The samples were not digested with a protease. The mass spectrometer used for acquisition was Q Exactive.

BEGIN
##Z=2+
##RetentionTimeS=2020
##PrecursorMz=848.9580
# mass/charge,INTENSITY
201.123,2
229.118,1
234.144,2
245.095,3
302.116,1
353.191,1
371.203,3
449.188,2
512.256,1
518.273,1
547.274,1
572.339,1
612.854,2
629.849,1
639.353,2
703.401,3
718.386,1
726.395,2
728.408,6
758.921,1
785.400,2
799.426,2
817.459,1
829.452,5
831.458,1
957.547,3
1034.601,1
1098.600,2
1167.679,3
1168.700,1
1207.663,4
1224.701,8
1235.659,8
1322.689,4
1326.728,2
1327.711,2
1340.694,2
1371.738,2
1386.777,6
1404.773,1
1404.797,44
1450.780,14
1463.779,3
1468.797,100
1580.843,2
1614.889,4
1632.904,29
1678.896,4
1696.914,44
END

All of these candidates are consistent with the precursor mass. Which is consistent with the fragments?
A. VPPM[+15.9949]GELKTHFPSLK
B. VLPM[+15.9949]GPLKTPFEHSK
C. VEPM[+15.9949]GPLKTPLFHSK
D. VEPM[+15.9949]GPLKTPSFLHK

VEPM[+15.9949]GPLKTPLFHSK, labeled C. Matched b and y ions per candidate: 4 for A, 5 for B, 15 for C and 10 for D.

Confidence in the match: high
Peak assignments:
234.144  y2
371.203  y3
518.273  y4
728.408  y6
829.452  y7
957.547  y8
1167.679  y10
1224.701  y11
612.854  y11++
1371.738  y12
1468.797  y13
799.426  y14++
229.118  b2
1326.728  b12
1463.779  b13
353.191  y3-H2O
1207.663  y11-NH3
1404.797  y13-CH4SO
1450.780  y13-H2O
726.395  y13-NH3++
1580.843  y14-NH3
201.123  a2
1696.914  p
245.095  int. PM[+15.9949]
302.116  int. PM[+15.9949]G
512.256  int. PM[+15.9949]GPL